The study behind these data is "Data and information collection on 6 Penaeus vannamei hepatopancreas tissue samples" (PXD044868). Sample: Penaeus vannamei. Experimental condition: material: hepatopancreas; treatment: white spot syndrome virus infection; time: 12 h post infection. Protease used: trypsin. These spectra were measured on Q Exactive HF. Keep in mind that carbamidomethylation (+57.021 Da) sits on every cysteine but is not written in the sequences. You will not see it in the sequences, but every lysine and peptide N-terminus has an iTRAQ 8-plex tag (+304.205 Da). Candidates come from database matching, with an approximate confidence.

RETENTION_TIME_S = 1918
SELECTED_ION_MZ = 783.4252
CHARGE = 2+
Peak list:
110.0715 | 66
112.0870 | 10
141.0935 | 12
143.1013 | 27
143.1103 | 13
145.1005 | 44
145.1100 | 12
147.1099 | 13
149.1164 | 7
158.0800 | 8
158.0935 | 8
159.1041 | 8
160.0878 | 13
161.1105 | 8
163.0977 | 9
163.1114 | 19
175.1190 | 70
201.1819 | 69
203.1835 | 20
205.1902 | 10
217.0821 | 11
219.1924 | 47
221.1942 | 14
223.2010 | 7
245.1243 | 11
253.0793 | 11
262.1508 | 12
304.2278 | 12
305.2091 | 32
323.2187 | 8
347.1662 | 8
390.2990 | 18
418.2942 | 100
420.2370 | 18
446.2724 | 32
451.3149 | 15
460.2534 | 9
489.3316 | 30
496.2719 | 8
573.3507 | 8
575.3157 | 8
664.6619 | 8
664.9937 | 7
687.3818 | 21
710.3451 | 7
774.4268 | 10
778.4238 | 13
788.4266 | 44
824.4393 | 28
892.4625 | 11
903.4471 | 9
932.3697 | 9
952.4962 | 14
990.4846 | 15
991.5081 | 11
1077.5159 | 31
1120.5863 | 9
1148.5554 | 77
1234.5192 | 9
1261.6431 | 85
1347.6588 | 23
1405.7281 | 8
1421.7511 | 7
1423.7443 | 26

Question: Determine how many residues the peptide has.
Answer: 12 amino acid residues.

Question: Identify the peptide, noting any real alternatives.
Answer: LASSDNVEAISR
Estimated confidence: firm, 99%

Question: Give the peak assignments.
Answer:
112.0870,imm R-NH3
158.0935,y_1-NH3
175.1190,y_1
245.1243,y_2-NH3
262.1508,y_2
390.2990,a_1
418.2942,b_1
446.2724,y_4
489.3316,b_2
575.3157,y_5
774.4268,prec-H2O²⁺
778.4238,b_5
788.4266,y_7
892.4625,b_6
903.4471,y_8
990.4846,y_9
1077.5159,y_10
1120.5863,b_8
1148.5554,y_11

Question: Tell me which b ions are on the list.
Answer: b1, b2, b5, b6 and b8.

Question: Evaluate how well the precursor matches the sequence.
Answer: -0.3 ppm, based on a calculated m/z of 783.4255.

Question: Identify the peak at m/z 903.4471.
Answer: m/z 903.4471 represents y_8, namely the last 8 residues (DNVEAISR), charge 1+.

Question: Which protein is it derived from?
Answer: Innexin (inx, A0A3R7MI87), residues 312 to 323.